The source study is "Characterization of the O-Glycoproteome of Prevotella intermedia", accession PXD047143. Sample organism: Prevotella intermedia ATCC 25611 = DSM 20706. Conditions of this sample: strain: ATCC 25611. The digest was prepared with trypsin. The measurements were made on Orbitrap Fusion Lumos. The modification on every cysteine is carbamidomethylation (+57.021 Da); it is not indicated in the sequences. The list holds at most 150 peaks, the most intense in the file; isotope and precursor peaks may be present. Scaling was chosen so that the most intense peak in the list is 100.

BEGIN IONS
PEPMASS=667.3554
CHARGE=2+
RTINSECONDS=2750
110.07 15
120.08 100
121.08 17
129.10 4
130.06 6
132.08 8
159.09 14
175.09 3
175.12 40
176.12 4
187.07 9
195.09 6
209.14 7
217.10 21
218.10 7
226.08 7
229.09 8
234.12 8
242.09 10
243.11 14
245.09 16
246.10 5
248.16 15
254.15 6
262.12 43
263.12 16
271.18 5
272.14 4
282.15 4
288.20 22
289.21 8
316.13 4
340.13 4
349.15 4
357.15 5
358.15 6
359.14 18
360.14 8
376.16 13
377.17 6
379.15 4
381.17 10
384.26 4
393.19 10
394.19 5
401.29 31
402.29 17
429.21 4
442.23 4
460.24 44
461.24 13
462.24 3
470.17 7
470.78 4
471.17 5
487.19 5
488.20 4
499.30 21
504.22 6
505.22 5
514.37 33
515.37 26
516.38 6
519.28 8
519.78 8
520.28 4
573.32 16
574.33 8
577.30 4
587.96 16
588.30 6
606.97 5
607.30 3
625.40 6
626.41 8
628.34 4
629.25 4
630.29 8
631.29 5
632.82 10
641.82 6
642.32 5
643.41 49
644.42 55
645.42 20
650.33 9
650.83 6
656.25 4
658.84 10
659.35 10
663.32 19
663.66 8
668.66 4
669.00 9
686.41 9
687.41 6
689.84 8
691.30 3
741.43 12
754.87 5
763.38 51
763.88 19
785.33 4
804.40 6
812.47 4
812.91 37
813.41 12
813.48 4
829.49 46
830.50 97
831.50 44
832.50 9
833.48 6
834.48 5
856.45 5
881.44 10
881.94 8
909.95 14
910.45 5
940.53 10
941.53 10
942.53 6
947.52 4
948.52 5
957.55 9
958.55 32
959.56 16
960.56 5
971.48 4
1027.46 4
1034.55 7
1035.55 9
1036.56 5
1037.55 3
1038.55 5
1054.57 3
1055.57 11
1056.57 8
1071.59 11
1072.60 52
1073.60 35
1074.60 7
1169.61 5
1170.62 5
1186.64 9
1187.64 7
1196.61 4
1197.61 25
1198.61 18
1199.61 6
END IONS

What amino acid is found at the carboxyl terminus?
K (lysine).

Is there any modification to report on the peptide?
None to report.

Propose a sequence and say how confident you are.
EGISNFILPDTK
Match probability: 98%

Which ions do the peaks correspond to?
248.16 (y2 +TK), 460.24 (y4 +PD), 573.32 (y5 +L), 686.41 (y6 +I), 833.48 (y7 +F), 947.52 (y8 +N), 1034.55 (y9 +S), 187.07 (b2 +EG), 129.10 (y1-H2O), 442.23 (y4-H2O), 1186.64 (y11-H2O), 282.15 (b3-H2O), 630.29 (b6-H2O), 856.45 (b8-H2O), 658.84 (parent-NH3^2), 120.08 (imm(F)), 121.08 (imm(F) 13C), 461.24 (y4 13C), 574.33 (y5 13C), 631.29 (b6-H2O 13C), 659.35 (parent-NH3^2 13C), 687.41 (y6 13C), 834.48 (y7 13C), 948.52 (y8 13C), 1035.55 (y9 13C), 1036.56 (y9 13C2), 1037.55 (y9 13C3), 1187.64 (y11-H2O 13C)
Probable second peptide in the scan: FNNQWEIIIR, 2+, precursor 666.85. Ions: 175.12 (y1), 262.12 (b2), 288.20 (y2), 376.16 (b3), 401.29 (y3), 504.22 (b4), 514.37 (y4), 643.41 (y5), 829.49 (y6), 957.55 (y7), 1071.59 (y8)